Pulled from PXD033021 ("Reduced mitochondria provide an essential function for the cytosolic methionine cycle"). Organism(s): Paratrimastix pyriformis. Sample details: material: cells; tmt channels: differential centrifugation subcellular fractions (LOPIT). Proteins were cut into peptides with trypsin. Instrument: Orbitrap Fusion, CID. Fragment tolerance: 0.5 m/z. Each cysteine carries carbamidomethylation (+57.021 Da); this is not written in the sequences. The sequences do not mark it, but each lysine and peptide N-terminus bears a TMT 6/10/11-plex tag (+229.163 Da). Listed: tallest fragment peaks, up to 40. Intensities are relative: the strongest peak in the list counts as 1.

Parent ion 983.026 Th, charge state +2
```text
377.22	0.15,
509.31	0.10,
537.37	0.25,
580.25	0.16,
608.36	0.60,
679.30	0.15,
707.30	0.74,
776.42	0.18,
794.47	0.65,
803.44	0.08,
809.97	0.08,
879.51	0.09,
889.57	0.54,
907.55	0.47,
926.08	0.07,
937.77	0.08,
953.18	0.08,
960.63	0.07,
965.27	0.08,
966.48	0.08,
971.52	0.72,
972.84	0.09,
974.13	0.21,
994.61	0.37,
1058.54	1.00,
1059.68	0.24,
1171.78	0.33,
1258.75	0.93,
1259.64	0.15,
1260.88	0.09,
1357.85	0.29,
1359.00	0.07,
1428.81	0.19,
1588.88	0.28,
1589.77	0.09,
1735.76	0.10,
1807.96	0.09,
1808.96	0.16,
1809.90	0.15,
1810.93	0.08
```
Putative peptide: FCAVSISPASAANIATR - very strong, 99%
Chemical formula: C82[13C]4H142N23[15N]O26S; Calculated monoisotopic mass: 1964.0352 Da; Share of listed intensity explained: 87%; Bonds covered: 8 of 16; Organism: Paratrimastix pyriformis; Neutral mass: 1964.037 Da
Fragment ions: 803.44 is y8 | 971.52 is y10 | 1058.54 is y11 | 1171.78 is y12 | 1258.75 is y13 | 1357.85 is y14 | 1428.81 is y15 | 1588.88 is y16 | 377.22 is b1 | 537.37 is b2 | 608.36 is b3 | 707.30 is b4 | 794.47 is b5 | 907.55 is b6 | 994.61 is b7 | 776.42 is b5-H2O | 889.57 is b6-H2O | 509.31 is a2 | 580.25 is a3 | 879.51 is a6 | 679.30 is y14++ or a4 | 974.13 is p-H2O++ | 1059.68 is y11 iso1 | 1259.64 is y13 iso1 | 1359.00 is y14 iso1 | 1589.77 is y16 iso1